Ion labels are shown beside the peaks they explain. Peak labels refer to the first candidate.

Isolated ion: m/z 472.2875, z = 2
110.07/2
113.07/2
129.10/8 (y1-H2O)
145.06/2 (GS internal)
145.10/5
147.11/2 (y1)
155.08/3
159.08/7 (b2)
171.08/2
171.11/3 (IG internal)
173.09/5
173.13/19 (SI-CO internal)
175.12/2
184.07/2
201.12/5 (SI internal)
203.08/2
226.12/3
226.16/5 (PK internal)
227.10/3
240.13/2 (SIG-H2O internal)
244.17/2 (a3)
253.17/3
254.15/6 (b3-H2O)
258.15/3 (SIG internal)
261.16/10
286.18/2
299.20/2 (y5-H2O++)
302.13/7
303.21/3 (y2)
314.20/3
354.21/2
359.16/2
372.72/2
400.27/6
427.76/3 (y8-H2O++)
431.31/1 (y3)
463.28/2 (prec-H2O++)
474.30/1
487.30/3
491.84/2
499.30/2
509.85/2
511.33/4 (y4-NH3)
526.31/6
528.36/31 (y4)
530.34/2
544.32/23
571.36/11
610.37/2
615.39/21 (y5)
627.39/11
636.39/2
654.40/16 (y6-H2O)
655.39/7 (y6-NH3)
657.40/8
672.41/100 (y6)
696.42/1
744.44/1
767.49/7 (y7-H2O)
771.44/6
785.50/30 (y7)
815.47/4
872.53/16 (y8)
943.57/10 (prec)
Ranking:
#1 ASIGSPKRK, 0.99
PTMs: none
Molecular formula: C40H74N14O12
Monoisotopic mass: 942.5611 Da
Precursor mass error: -0.7 ppm
Explained intensity: 67%
From protein: Protein bicaudal C homolog 1 (BICC1, Q9H694)
Stretches of unproven order: none

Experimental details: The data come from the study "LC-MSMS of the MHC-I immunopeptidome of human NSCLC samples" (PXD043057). The specimen is from Homo sapiens. The peptides were analyzed without enzymatic digestion. Spectrometer: orbitrap.